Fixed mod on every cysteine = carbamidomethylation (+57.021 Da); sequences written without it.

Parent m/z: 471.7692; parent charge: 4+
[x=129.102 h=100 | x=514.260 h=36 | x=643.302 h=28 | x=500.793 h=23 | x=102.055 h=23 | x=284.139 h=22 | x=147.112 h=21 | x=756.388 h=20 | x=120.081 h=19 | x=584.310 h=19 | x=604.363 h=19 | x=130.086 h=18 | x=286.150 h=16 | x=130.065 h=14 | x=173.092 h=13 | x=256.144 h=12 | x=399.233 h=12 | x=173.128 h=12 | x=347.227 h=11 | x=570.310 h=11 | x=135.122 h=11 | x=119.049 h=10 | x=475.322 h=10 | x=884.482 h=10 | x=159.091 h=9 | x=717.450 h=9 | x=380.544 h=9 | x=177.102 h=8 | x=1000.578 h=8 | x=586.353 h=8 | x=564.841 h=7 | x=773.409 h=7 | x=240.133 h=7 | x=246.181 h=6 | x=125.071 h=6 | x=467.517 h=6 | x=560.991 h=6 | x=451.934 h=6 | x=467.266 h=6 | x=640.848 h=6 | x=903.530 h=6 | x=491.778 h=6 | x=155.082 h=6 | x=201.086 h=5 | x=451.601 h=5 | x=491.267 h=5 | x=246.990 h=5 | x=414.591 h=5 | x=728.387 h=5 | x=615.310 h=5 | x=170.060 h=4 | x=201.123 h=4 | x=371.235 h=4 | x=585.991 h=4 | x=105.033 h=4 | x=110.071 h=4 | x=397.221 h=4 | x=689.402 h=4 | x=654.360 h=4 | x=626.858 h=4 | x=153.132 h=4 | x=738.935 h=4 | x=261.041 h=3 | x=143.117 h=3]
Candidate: RELDELKPWIEKTVK - 99%
Mods: none
Monoisotopic mass: 1883.0516 Da
Error: -2.1 ppm
Explained intensity: 73%
Backbone bonds with an ion: 13 of 14
Source protein: U4/U6 small nuclear ribonucleoprotein Prp3 (PRPF3, O43395)
Taxon: Homo sapiens
Ion assignments: 102.06 is E immonium, 129.10 is y1-H2O+, 130.09 is y1-NH3+, 147.11 is y1+, 159.09 is W immonium, 173.13 is TV-CO internal, 201.12 is TV internal, 246.18 is y2+, 256.14 is PW-CO internal, 284.14 is PW internal, 286.15 is b2+, 347.23 is y3+, 371.24 is a3+, 397.22 is PWI internal, 399.23 is b3+, 414.59 is y10+++, 467.27 is prec-H2O++++, 467.52 is prec-NH3++++, 475.32 is y4+, 491.27 is b8++, 500.79 is y8++, 514.26 is b4+, 564.84 is y9++, 584.31 is b9++, 586.35 is y5-H2O+, 604.36 is y5+, 615.31 is a5+, 640.85 is b10++, 643.30 is b5+, 654.36 is PWIEK internal, 717.45 is y6+, 728.39 is a6+, 756.39 is b6+, 884.48 is b7+, 903.53 is y7+, 1000.58 is y8+

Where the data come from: Organism: Homo sapiens. Digested with trypsin. Fragmented using HCD.